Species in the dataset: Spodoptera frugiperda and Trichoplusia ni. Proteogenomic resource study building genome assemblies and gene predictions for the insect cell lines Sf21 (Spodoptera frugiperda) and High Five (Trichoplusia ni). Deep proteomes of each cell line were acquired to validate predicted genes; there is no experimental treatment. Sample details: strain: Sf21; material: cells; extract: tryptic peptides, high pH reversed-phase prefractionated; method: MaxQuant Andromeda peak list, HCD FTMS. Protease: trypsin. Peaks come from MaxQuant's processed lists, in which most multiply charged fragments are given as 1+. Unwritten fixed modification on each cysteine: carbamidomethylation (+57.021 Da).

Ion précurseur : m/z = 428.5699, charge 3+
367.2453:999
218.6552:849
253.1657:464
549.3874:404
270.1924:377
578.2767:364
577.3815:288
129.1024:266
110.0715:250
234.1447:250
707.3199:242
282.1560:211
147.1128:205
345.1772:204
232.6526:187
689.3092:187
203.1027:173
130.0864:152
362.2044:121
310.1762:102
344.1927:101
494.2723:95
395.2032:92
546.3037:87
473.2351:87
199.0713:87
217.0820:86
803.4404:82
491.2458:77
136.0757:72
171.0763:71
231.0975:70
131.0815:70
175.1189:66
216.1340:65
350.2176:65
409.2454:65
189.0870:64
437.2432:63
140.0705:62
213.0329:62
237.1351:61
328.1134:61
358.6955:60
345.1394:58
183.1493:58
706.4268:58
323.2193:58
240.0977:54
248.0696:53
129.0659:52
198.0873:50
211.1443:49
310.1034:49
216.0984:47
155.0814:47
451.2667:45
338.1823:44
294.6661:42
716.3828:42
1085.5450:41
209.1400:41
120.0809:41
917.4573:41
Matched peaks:
y(1)-H2O: 129.1024
y(1)-NH3: 130.0864
y(1): 147.1128
b(3)-H2O^2+: 175.1189
internal-PL-CO: 183.1493
internal-ES-CO: 189.0870
internal-QS-H2O: 198.0873
internal-ES-H2O: 199.0713
internal-PL: 211.1443
internal-QS: 216.0984
y(2)-H2O: 216.1340
internal-ES: 217.0820
b(4)^2+: 232.6526
y(2): 234.1447
b(2)-NH3: 253.1657
b(2): 270.1924
y(3)-H2O: 344.1927
internal-SEQ: 345.1394
y(3)-NH3: 345.1772
b(3)-NH3: 350.2176
y(3): 362.2044
b(3): 367.2453
y(4)-H2O: 473.2351
y(4): 491.2458
a(5): 549.3874
b(5): 577.3815
y(5): 578.2767
y(6)-H2O: 689.3092
b(6): 706.4268
y(6): 707.3199
y(8): 917.4573
Candidate peptides:
- IRPPLESEQSK | confident
Formula: C55H94N16O19; Mass error: -0.2 ppm; Matched intensity: 64%; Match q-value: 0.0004; Neutral mass: 1282.688 Da